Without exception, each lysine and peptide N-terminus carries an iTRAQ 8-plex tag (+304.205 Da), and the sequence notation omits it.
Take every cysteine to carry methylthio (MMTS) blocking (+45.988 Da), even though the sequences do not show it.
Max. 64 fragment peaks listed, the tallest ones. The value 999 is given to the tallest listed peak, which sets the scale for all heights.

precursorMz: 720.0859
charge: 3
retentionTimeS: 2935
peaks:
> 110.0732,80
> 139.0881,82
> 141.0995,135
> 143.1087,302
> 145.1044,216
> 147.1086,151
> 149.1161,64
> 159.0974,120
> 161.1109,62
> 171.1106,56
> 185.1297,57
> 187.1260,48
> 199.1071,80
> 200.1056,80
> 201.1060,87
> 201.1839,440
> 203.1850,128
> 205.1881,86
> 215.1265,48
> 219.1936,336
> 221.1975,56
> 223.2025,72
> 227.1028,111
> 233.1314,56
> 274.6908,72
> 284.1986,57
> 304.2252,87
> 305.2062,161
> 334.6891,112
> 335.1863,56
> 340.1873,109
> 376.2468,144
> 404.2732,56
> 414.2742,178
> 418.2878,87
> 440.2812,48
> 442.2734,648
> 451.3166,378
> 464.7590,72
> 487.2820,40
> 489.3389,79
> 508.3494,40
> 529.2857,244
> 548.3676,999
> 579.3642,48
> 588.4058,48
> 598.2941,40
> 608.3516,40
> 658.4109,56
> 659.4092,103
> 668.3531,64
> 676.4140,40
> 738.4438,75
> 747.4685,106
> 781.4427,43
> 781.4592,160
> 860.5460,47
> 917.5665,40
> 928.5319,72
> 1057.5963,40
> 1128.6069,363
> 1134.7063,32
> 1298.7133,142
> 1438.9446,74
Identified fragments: 451.3166 is y1, 548.3676 is y2, 274.6908 is y2^2+, 747.4685 is y4, 860.5460 is y5, 917.5665 is y6, 442.2734 is b1, 334.6891 is b3^2+, 781.4592 is b4, 928.5319 is b5, 464.7590 is b5^2+, 529.2857 is b6^2+, 1128.6069 is b7, 1298.7133 is b9, 659.4092 is y3-17, 414.2742 is a1, 185.1297 is internal AL, 199.1071 is internal PE-28, 200.1056 is internal AQ, 227.1028 is internal PE, 284.1986 is internal LGI, 340.1873 is internal PEL, 110.0732 is immonium H
Peptide: HPELFEALGIAQPK
Confidence: 99%
Alternative assignments: nothing close
Calculated mass: 2157.2407 Da
Mass error: -2.3 ppm
Backbone bonds with an ion: 11 of 13
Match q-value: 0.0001
Source protein: 26S proteasome regulatory subunit 8 (PSMC5, P62195)
Order not fixed by the main ion series: P2-E3, A11-Q12

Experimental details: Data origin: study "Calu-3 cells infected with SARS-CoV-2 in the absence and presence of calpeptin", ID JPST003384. The sample was obtained from Homo sapiens. Experimental condition: strain: Calu-3; material: cells. The sample was digested using trypsin. The mass spectrometer used for acquisition was TripleTOF 5600.